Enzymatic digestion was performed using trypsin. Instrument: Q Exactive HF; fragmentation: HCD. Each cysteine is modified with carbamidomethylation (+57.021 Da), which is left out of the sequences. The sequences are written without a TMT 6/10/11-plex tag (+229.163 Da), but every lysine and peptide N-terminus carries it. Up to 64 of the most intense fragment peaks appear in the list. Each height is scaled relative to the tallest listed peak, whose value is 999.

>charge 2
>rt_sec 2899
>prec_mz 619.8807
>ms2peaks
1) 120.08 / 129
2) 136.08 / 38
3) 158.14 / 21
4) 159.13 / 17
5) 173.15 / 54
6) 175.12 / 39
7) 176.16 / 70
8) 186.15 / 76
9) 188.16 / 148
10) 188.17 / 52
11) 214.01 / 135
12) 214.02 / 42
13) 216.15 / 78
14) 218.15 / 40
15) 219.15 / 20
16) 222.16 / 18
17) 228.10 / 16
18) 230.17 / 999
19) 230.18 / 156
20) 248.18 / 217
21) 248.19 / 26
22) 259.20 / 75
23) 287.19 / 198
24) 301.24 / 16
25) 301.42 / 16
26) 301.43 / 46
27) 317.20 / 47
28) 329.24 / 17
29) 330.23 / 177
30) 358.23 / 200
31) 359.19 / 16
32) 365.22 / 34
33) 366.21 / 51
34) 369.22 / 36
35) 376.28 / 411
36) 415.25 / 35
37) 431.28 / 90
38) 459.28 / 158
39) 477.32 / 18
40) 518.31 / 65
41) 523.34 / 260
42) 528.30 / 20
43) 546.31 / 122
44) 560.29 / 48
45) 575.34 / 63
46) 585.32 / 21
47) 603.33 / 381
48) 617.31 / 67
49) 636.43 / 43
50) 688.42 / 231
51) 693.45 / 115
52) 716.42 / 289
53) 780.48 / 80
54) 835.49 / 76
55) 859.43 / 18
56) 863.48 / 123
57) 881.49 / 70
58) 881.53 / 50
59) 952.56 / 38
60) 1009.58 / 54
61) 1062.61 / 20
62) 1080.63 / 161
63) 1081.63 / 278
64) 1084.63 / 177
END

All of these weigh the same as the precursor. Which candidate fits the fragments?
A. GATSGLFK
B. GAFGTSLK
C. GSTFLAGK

Answer: A
The b and y ions that match come to 14 for A, 6 for B and 4 for C.

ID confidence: 99%
Ions assigned:
376.28: y1
523.34: y2
636.43: y3
693.45: y4
780.48: y5
881.53: y6
952.56: y7
287.19: b1
358.23: b2
459.28: b3
546.31: b4
603.33: b5
716.42: b6
863.48: b7
528.30: b4-H2O
585.32: b5-H2O
259.20: a1
330.23: a2
431.28: a3
518.31: a4
575.34: a5
688.42: a6
835.49: a7
359.19: internal TSGL
120.08: F immonium
230.17: whole tag